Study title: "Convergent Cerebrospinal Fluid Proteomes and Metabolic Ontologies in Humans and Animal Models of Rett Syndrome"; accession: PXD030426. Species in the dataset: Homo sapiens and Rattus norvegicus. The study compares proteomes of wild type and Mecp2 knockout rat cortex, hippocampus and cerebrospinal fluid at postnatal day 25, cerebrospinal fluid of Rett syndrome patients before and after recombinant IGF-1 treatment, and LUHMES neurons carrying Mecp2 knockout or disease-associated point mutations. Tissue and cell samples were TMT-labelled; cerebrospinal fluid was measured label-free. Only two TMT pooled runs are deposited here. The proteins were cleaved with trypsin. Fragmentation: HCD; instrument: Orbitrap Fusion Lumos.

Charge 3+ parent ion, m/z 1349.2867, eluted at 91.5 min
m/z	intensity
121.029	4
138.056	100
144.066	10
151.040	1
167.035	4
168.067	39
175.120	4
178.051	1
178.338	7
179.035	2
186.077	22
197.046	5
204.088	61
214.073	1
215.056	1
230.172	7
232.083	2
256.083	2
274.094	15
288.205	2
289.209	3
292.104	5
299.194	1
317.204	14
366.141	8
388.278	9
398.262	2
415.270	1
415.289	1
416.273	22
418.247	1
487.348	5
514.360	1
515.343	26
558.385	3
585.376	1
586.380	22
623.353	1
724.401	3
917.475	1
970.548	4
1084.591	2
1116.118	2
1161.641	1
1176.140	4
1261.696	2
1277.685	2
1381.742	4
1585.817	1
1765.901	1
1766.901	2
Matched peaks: 175.12 = y1; 288.21 = y2; 623.35 = y5; 724.40 = y6; 317.20 = b1; 416.27 = b2; 515.34 = b3; 586.38 = b4; 970.55 = b8; 1084.59 = b10; 418.25 = y3-NH3; 1161.64 = y11-NH3; 398.26 = b2-H2O; 289.21 = a1; 388.28 = a2; 487.35 = a3; 558.39 = a4; 138.06 = HexNAc fragment oxonium; 144.07 = HexNAc fragment oxonium; 168.07 = HexNAc-2H2O oxonium; 186.08 = HexNAc-H2O oxonium; 204.09 = HexNAc oxonium; 274.09 = NeuAc-H2O oxonium; 292.10 = NeuAc oxonium; 366.14 = HexHexNAc oxonium; 1176.14 = Y1++; 1277.69 = Y2++; 230.17 = cleaved tag
Possible peptides: {"(tmt)-SVVAPATDGGLNLTSTFLR with an N-glycan of about 1898 Da, composition not settled": "probable, 90%"}
Precursor neutral mass: 4044.838 Da